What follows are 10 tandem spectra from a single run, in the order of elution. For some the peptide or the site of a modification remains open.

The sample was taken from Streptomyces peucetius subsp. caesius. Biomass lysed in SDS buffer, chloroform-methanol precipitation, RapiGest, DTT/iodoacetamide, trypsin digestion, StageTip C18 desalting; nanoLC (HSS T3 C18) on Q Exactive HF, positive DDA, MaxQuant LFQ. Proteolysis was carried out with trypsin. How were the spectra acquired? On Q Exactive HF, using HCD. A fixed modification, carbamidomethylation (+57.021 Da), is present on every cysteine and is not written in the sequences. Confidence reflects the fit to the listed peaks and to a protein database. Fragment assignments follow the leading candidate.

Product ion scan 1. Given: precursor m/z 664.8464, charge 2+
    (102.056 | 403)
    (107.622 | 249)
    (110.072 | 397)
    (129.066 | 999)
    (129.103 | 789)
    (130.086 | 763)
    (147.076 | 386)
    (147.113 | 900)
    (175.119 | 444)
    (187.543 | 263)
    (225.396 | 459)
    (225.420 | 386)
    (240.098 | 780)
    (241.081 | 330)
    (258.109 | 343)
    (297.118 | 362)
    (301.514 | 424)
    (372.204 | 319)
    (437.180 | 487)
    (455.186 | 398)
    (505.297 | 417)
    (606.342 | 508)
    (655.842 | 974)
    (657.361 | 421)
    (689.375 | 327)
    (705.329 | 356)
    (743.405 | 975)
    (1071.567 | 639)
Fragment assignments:
mz,ion
102.056,a1
110.072,imm(H)
129.103,y1-H2O
130.086,y1-NH3
147.113,y1
240.098,b2-H2O
241.081,b2-NH3
258.109,b2
297.118,b3-H2O
372.204,y7++
455.186,b5-H2O
505.297,y5
606.342,y6
655.842,precursor-H2O++
705.329,b7-H2O
743.405,y7
1071.567,y11
ID: EQGGTIHTGTTVK
Estimated probability: 90%
Modifications: none | Mass error: +3.8 ppm | Backbone bonds with an ion: 5 of 12 | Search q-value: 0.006 | Protein's organism: Streptomyces peucetius

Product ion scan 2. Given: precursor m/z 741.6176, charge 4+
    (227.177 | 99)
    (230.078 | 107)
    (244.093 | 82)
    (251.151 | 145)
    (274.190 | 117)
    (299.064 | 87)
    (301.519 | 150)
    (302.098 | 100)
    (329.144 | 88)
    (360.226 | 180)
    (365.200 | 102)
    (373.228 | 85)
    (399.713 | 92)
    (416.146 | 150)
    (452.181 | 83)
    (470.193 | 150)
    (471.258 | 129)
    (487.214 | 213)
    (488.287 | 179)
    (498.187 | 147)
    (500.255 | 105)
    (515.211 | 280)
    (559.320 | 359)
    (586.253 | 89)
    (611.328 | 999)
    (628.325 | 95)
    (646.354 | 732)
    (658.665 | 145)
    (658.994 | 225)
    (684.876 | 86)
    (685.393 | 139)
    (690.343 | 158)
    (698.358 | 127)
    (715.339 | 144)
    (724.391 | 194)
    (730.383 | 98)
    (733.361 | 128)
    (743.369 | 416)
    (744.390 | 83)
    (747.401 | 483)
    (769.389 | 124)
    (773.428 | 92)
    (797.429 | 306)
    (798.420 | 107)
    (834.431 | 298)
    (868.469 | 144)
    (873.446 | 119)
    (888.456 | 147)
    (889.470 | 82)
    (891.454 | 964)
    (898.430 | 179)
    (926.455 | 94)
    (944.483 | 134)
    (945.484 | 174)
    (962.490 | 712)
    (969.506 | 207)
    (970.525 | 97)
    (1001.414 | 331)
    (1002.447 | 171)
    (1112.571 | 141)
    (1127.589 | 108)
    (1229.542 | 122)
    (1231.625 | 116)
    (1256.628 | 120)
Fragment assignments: no ion series assigned
ID: unknown

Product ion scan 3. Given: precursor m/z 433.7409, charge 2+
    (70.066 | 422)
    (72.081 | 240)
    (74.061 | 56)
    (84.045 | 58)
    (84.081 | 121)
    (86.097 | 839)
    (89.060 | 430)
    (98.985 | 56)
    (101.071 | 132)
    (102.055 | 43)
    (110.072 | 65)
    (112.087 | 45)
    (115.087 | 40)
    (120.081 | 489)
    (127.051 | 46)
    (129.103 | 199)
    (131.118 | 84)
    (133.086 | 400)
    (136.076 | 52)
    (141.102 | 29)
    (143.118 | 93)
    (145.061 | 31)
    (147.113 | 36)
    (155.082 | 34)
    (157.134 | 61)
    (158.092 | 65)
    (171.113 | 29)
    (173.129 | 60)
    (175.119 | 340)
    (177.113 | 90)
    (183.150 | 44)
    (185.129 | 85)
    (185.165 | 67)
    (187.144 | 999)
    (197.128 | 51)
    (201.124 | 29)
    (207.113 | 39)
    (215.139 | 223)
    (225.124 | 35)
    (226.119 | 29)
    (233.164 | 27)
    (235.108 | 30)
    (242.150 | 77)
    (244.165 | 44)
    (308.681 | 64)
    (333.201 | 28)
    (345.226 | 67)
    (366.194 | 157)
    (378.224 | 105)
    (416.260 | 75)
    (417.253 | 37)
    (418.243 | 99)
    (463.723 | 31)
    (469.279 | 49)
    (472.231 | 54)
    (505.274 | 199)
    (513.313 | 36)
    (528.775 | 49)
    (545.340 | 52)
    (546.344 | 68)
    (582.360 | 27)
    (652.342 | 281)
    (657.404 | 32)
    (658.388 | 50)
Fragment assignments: no ion series assigned
ID: unidentified

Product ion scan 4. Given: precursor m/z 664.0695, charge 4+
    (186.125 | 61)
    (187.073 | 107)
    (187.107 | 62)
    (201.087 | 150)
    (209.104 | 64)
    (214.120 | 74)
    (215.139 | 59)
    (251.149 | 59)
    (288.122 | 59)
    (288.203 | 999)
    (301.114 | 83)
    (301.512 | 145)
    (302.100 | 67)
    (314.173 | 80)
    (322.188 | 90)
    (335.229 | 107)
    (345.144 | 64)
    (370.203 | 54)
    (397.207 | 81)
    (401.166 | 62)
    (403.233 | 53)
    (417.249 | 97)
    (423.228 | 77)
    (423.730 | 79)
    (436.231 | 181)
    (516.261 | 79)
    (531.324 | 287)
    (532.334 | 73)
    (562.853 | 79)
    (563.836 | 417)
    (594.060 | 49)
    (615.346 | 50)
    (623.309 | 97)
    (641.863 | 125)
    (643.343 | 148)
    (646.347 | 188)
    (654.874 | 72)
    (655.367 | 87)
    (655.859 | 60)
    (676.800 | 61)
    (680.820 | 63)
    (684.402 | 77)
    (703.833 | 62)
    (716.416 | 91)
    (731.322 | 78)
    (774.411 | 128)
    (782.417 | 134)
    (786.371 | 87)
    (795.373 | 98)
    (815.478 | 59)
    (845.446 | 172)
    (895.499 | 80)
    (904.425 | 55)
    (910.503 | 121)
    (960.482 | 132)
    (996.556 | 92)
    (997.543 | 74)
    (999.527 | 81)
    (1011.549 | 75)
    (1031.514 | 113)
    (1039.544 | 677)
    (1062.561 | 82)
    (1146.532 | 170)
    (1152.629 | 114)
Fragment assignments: no ion series assigned
ID: unknown
Some peaks fit a peptide that may have been co-isolated: AELTIRPEEIR [z=2] - b2 201.087, y2 288.203, b3 314.173, y3 417.249, y5 643.343, b6 684.402, b8 910.503, b9 1039.544, b10 1152.629

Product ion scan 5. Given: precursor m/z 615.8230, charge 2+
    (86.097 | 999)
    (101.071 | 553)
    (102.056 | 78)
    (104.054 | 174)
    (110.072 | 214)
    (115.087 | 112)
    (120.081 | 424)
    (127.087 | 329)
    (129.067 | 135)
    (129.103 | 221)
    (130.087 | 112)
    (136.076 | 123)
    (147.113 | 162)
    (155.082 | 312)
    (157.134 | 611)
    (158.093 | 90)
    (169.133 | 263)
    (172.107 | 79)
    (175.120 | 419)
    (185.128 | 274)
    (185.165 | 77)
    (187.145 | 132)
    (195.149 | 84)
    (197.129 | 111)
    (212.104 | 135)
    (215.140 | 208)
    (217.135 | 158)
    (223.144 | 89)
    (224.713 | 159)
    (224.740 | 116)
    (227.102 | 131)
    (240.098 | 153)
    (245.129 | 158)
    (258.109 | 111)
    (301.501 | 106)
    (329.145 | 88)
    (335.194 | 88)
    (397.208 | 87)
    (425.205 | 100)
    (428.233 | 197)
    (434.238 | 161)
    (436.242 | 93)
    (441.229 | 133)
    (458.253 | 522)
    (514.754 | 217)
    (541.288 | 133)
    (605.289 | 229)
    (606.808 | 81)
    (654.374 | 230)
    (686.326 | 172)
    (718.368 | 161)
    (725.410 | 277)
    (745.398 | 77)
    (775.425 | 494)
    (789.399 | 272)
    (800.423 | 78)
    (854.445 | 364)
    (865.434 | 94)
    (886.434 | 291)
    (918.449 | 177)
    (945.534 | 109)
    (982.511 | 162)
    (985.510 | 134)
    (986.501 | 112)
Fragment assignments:
mz,ion
86.097,imm(L/I)
101.071,imm(Q)
102.056,imm(E)
104.054,imm(M)
157.134,a2
158.093,y1-NH3
175.120,y1
185.128,b2
329.145,QEA internal
425.205,b4-NH3
441.229,y3-NH3
458.253,y3
514.754,y8-H2O++
541.288,y4-CH4SO
605.289,y4
606.808,precursor-H2O++
654.374,y5-CH4SO
718.368,y5
725.410,y6-CH4SO
789.399,y6
918.449,y7
982.511,y8-CH4SO
ID: ALQEALM[Oxidation]PWR
Estimated probability: 80%
Also possible: anything else (20%)

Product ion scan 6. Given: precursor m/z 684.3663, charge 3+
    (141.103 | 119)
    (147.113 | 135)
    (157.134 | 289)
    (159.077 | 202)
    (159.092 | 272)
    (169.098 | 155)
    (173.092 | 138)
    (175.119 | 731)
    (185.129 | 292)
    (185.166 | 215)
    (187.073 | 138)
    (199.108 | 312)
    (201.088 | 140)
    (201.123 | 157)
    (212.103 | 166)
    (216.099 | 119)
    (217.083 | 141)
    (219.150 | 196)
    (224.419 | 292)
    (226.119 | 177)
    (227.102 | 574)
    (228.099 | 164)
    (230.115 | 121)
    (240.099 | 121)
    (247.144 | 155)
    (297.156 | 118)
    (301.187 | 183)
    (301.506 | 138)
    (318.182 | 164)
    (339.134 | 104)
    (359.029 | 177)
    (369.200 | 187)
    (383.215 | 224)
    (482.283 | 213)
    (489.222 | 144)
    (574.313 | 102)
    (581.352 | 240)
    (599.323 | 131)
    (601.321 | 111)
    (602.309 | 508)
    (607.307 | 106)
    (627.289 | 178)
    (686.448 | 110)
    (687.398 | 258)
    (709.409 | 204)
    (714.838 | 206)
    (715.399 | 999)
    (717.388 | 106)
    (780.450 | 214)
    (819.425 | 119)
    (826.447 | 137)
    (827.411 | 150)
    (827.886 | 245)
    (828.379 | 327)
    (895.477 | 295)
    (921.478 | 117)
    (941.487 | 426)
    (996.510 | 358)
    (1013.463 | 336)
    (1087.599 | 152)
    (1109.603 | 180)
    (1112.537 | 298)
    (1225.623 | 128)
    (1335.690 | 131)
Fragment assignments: no ion series assigned
ID: not identified

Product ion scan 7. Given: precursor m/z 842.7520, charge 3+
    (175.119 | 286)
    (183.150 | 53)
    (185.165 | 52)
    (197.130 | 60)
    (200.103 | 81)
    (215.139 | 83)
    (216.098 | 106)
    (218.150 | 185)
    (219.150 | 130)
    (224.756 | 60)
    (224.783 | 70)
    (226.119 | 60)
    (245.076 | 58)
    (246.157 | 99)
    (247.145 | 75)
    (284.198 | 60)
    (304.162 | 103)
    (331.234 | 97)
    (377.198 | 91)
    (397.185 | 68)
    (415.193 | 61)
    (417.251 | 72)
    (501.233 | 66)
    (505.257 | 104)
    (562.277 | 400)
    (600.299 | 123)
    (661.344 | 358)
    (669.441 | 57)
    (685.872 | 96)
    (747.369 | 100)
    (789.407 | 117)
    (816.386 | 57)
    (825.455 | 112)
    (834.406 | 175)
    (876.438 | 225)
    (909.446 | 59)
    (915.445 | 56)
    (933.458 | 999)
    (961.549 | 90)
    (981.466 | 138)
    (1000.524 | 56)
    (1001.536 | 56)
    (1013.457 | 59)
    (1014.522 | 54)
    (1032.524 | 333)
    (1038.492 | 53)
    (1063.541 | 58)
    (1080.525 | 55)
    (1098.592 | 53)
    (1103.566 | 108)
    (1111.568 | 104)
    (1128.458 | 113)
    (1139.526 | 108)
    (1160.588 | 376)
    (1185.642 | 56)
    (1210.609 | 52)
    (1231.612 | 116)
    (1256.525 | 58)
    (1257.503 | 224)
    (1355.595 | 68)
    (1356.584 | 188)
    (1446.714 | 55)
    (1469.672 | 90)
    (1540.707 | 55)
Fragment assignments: no ion series assigned
ID: not identified

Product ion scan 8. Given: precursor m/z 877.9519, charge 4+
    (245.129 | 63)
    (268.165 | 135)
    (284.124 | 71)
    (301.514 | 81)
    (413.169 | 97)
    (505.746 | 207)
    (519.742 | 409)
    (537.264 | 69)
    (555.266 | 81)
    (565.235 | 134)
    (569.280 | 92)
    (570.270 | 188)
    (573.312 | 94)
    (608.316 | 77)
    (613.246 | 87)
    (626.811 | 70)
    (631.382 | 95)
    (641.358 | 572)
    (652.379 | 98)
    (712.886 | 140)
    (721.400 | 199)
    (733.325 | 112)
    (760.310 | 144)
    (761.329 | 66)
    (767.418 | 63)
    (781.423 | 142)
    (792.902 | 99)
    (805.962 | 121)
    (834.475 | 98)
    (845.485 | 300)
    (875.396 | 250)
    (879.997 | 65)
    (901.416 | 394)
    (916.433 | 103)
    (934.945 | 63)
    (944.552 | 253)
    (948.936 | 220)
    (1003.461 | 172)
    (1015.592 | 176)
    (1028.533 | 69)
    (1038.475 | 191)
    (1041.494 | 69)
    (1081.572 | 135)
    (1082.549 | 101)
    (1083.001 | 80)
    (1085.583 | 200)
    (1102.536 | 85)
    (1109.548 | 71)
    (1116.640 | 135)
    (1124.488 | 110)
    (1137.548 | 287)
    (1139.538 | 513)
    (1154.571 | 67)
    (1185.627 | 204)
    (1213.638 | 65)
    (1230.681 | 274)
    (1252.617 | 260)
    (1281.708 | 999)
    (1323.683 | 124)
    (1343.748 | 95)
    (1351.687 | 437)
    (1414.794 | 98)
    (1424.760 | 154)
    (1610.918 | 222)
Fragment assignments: no ion series assigned
ID: none found

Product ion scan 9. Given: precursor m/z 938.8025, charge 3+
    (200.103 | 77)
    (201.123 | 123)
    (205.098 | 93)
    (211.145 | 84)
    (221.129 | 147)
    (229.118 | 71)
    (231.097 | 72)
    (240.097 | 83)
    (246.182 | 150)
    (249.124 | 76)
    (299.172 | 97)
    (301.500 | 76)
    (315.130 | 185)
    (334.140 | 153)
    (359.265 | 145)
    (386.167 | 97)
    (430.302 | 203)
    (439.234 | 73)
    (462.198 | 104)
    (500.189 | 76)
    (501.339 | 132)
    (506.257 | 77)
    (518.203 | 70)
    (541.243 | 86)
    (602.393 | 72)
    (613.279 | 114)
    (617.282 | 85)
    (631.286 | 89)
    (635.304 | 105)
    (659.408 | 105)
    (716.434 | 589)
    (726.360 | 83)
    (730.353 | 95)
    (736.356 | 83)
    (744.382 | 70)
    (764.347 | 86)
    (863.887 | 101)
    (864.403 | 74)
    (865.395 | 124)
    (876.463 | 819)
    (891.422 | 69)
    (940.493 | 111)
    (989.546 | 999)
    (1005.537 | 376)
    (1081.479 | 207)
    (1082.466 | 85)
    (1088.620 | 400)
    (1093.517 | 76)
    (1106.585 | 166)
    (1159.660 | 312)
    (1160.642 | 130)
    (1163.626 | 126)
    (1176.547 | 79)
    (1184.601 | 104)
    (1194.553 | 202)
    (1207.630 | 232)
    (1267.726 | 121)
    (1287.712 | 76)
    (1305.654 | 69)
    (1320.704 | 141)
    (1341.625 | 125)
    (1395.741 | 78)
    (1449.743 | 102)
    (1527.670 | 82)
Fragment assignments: no ion series assigned
ID: no confident match

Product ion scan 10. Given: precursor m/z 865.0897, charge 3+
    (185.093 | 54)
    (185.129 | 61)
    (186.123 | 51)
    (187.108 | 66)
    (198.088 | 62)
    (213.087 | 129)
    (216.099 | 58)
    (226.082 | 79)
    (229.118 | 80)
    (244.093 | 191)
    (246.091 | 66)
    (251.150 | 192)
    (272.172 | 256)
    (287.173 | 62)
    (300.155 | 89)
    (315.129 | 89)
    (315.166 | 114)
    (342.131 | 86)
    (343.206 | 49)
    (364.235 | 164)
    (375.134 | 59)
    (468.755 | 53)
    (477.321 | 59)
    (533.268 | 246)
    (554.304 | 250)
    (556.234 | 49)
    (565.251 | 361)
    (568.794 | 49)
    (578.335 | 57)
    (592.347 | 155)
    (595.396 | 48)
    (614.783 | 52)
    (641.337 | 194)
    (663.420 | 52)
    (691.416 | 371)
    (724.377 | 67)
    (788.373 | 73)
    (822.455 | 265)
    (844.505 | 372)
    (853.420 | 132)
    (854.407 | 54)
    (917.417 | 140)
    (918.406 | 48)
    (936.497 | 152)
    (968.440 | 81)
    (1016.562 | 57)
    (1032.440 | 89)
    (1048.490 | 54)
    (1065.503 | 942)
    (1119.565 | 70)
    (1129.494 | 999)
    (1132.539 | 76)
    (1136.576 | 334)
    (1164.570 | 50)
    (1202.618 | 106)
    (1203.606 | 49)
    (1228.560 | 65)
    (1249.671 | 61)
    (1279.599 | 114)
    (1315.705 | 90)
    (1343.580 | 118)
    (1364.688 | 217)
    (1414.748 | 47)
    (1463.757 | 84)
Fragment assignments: no ion series assigned
ID: unknown